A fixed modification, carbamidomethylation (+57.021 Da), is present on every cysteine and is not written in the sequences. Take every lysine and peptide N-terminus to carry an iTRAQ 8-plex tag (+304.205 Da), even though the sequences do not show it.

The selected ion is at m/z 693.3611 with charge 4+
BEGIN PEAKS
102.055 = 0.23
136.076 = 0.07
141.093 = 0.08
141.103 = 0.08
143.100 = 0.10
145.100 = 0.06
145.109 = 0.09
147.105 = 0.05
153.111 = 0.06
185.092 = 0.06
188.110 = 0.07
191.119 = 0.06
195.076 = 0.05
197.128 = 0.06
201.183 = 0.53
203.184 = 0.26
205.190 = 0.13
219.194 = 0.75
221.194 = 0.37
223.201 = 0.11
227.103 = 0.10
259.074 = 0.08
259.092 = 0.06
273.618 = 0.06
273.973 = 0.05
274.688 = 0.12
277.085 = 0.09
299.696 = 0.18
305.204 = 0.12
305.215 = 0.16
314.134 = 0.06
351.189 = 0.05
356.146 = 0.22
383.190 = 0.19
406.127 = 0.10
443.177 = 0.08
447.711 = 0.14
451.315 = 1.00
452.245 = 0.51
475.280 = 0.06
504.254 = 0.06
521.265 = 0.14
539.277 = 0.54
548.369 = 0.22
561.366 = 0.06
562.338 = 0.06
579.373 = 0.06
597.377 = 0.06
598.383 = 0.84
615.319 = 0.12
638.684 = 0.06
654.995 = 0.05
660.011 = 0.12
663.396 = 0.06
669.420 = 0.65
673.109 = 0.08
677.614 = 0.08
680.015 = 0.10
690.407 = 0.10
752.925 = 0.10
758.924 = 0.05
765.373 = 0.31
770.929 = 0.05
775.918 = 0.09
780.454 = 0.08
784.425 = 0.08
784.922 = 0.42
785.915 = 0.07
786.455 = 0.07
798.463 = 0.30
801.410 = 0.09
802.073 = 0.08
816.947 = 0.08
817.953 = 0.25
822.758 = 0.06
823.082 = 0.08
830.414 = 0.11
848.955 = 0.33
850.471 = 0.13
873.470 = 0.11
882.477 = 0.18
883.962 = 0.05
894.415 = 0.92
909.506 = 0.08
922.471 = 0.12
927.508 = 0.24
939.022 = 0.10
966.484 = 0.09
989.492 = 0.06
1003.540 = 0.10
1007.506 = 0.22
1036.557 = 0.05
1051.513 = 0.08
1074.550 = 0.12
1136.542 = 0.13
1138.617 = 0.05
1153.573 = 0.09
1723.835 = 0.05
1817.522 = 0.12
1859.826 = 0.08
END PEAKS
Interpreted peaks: [(451.315, "y1"), (598.383, "y2"), (299.696, "y2++"), (669.420, "y3"), (798.463, "y4"), (927.508, "y5"), (1074.550, "y6"), (817.953, "y8++"), (882.477, "y9++"), (939.022, "y10++"), (1003.540, "y11++"), (452.245, "b1"), (539.277, "b2"), (765.373, "b4"), (894.415, "b5"), (1007.506, "b6"), (1136.542, "b7"), (784.922, "b8++"), (848.955, "b9++"), (922.471, "b10++"), (1051.513, "b12++"), (780.454, "y4-H2O"), (909.506, "y5-H2O"), (850.471, "y9-CH4SO++"), (873.470, "y9-H2O++"), (475.280, "b2-CH4SO"), (521.265, "b2-H2O"), (830.414, "b5-CH4SO"), (989.492, "b6-H2O"), (775.918, "b8-H2O++"), (185.092, "int SP"), (227.103, "int PE"), (259.074, "int M(ox)E-H2O"), (259.092, "int EE"), (277.085, "int M(ox)E"), (314.134, "int SPE"), (356.146, "int PEE"), (406.127, "int M(ox)EE"), (443.177, "int SPEE"), (561.366, "int KQ"), (690.407, "int EKQ"), (102.055, "immonium E"), (305.215, "tag ion")]
Match: M(ox)SPEEIEKQM(ox)EEAFK
Confidence: firm, 99%
Modified residues: oxidation on M1 and oxidation on M10 | Monoisotopic mass: 2769.4333 Da | Backbone bonds with an ion: 13 of 14

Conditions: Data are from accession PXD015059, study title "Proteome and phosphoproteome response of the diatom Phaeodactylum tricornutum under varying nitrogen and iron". The sample comes from Phaeodactylum tricornutum. The sample: material: cells; fraction: fraction 2. Measurements were performed with LTQ Orbitrap Velos as the instrument.